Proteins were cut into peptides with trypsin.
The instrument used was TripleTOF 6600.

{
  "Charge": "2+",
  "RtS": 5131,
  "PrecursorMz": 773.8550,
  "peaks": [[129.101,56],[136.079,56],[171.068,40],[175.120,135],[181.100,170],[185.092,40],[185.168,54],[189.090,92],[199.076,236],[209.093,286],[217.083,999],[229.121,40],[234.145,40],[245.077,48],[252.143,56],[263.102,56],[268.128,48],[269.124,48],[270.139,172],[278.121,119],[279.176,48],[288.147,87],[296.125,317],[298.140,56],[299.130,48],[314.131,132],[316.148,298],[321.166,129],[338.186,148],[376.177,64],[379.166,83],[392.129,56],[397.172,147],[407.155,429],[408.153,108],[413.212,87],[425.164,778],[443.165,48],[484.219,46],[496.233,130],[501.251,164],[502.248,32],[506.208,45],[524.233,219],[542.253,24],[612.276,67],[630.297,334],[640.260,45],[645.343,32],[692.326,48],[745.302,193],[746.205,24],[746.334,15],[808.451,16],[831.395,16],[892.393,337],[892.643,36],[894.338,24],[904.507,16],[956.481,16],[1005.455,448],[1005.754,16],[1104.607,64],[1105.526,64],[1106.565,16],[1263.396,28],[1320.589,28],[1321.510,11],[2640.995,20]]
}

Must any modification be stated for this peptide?
None.

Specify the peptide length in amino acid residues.
Residues: 12.

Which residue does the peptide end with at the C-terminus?
Arginine, i.e. R.

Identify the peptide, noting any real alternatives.
1. EPSEVLFDEYYR [0.99]

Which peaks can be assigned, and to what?
217.083 [int. SE], 425.164 [b_4-H2O+], 1005.455 [y_7+], 892.393 [y_6+], 630.297 [y_4+], 296.125 [b_3-H2O+], 316.148 [int. SEV], 209.093 [b_2-H2O+], 199.076 [int. SE-H2O], 524.233 [b_5-H2O+], 745.302 [y_5+], 501.251 [y_3+], 338.186 [y_2+], 175.120 [y_1+], 314.131 [b_3+], 321.166 [y_2-NH3+], 189.090 [int. SE-CO], 413.212 [int. PSEV], 612.276 [y_4-H2O+], 136.079 [immonium Y], 263.102 [int. FD], 298.140 [int. SEV-H2O], 245.077 [int. DE], 443.165 [b_4+], 484.219 [y_3-NH3+], 185.092 [int. PS], 229.121 [int. EV], 502.248 [y_3+ isotope], 1320.589 [y_10+], 542.253 [b_5+]